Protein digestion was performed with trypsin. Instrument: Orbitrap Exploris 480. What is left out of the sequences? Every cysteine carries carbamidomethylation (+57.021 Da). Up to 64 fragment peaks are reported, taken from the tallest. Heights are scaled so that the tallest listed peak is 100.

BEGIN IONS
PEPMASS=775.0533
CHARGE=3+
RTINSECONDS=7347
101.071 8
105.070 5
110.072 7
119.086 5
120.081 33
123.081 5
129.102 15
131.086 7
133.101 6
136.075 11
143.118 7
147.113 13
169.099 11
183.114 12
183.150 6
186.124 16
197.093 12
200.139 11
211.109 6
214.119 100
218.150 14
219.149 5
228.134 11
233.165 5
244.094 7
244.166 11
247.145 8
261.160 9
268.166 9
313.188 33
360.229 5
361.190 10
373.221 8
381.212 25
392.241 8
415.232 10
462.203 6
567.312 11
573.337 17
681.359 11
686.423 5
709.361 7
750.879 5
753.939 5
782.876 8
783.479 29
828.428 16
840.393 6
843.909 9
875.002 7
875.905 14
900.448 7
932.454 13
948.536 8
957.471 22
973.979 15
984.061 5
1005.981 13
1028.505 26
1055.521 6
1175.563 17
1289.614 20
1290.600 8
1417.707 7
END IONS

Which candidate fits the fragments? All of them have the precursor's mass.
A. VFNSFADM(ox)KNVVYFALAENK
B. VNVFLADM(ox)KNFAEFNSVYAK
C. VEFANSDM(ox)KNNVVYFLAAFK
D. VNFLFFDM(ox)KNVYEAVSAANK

B
Ion matches (b and y): 4 for A, 21 for B, 2 for C and 5 for D.

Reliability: confident, 99%
Peak assignments:
- 147.113: y1
- 218.150: y2
- 381.212: y3
- 567.312: y5
- 681.359: y6
- 828.428: y7
- 957.471: y8
- 1028.505: y9
- 1175.563: y10
- 1289.614: y11
- 1417.707: y12
- 709.361: y12++
- 782.876: y13++
- 840.393: y14++
- 875.905: y15++
- 932.454: y16++
- 1005.981: y17++
- 1055.521: y18++
- 214.119: b2
- 313.188: b3
- 573.337: b5
- 129.102: y1-H2O
- 200.139: y2-H2O
- 750.879: y13-CH4SO++
- 843.909: y15-CH4SO++
- 900.448: y16-CH4SO++
- 197.093: b2-NH3
- 186.124: a2
- 219.149: int VF-CO
- 233.165: int FL-CO
- 247.145: int VF
- 261.160: int FL
- 360.229: int VFL
- 361.190: int NVF
- 462.203: int ADM(ox)K
- 120.081: Imm-F
- 136.075: Imm-Y